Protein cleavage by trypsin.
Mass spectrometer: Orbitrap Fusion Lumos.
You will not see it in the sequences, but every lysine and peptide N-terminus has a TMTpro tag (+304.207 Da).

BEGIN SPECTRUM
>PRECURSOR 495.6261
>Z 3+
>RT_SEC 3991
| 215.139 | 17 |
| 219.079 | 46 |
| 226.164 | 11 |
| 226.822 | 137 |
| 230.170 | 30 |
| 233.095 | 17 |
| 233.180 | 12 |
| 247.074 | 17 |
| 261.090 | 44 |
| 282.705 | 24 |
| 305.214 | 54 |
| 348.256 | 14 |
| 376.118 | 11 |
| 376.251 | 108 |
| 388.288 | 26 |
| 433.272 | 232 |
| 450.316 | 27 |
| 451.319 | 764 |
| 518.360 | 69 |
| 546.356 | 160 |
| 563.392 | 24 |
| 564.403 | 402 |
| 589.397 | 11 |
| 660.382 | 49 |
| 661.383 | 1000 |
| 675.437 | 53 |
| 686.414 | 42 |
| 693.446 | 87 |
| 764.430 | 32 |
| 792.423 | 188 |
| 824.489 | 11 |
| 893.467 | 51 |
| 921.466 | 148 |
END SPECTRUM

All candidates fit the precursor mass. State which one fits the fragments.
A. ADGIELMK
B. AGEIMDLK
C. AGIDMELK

Candidate C: AGIDMELK.

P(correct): 99%
Peak annotations:
m/z 451.319: y1
m/z 226.164: y1++
m/z 564.403: y2
m/z 282.705: y2++
m/z 693.446: y3
m/z 824.489: y4
m/z 376.251: b1
m/z 433.272: b2
m/z 546.356: b3
m/z 661.383: b4
m/z 792.423: b5
m/z 921.466: b6
m/z 675.437: y3-H2O
m/z 348.256: a1
m/z 518.360: a3
m/z 764.430: a5
m/z 893.467: a6
m/z 219.079: internal-DM-CO
m/z 233.095: internal-ME-CO
m/z 247.074: internal-DM
m/z 261.090: internal-ME
m/z 376.118: internal-DME
m/z 305.214: intact tag